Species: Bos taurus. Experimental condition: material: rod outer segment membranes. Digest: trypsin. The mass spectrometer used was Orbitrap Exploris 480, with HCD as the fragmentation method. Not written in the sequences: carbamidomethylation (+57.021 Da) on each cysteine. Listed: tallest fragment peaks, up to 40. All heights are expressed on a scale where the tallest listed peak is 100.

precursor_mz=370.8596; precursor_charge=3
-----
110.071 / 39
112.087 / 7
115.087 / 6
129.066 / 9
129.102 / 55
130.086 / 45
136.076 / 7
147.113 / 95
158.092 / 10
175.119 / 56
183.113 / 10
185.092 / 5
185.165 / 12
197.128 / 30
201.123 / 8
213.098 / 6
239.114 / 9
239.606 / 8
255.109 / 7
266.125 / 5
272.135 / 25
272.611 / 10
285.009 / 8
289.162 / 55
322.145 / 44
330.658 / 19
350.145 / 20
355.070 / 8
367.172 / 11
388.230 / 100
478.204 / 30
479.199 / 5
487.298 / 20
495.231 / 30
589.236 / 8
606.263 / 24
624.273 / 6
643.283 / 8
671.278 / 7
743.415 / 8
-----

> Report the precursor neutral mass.
That works out to 1109.557 Da: (m/z − 1.00728) × 3.

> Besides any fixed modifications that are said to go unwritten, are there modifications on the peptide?
Nope.

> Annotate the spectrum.
175.119	y1
289.162	y2
388.230	y3
487.298	y4
743.415	y6
624.273	b5
158.092	y1-NH3
272.135	y2-NH3
350.145	b3-H2O
478.204	b4-H2O
239.606	b4-H2O²⁺
606.263	b5-H2O
239.114	int. TH
266.125	int. HQ
367.172	int. THQ
495.231	int. THQQ
110.071	imm H
112.087	imm R-NH3

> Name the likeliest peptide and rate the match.
ETHQQVVNR
Est. probability: 0.99

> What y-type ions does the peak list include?
y1, y2, y3, y4 and y6.

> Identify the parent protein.
Na(+)/H(+) exchange regulatory cofactor NHE-RF1 (NHERF1, Q3SZK8), residues 70 to 78.